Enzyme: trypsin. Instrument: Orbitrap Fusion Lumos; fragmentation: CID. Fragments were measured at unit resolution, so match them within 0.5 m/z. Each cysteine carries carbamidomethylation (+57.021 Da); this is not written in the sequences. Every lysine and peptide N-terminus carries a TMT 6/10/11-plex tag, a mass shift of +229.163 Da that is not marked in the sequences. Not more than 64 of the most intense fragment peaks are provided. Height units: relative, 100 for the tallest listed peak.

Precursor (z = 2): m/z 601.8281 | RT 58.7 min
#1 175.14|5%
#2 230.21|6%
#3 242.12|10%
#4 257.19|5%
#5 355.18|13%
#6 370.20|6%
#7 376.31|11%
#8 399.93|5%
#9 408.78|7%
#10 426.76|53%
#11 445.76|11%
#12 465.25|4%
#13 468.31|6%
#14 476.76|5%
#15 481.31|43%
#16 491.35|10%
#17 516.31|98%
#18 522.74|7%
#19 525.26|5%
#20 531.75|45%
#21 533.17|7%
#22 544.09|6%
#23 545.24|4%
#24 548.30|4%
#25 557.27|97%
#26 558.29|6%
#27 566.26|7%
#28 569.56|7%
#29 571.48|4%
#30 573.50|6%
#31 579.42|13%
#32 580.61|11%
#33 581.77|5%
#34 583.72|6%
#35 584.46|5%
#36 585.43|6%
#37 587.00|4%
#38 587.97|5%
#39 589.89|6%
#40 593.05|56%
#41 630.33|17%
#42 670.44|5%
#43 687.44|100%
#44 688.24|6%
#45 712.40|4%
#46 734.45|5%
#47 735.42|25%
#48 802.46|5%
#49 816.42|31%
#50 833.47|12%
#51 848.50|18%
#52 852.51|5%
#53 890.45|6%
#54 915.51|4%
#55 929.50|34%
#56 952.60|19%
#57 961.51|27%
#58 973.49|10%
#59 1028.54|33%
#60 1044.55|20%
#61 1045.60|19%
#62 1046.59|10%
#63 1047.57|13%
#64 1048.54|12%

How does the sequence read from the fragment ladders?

The precursor, m/z 601.8281 with charge state 2+, has neutral mass 1201.642 Da.

y fragments, read from the C-terminus, starting with one water and one proton (19.018):
y1 175.14: +156.12 = R
y? 573.50: +398.36 = a gap, left open
y? 687.44: +113.94 = N
y? 802.46: +115.02 = D
The gap from the last y ion to the whole peptide (MH+) is 400.19, which corresponds to a gap that fits G + N, after taking off the terminal +229.16 (order open)

The b series is read from the N-terminus and starts from a proton (1.007):
b? 516.31: +515.30 = a gap, left open
b? 630.33: +114.02 = N
b? 816.42: +186.09 = W
b? 929.50: +113.08 = L/I
b? 1028.54: +99.04 = V
(MH+ - H2O) less the final b ion: 156.10 = R

The steps fix [400.19 Da]DNWLVR, where a mass stands for residues that they leave open. Mass does not tell L from I, so L stands for either.

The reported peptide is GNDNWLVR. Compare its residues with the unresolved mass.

(+229.16)-GN weighs 400.227, for the gap of 400.19.
Its calculated mass is 1201.641 Da, and the precursor gives 1201.642.

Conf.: near certain, 99%
Annotation:
y1+: 175.14
y4+: 573.50
y5+: 687.44
y6+: 802.46
b3+: 516.31
b4+: 630.33
b5+: 816.42
b6+: 929.50
b7+: 1028.54
y2-NH3+: 257.19
y3-NH3+: 370.20
y5-NH3+: 670.44
prec-H2O++: 593.05
y5+ 13C: 688.24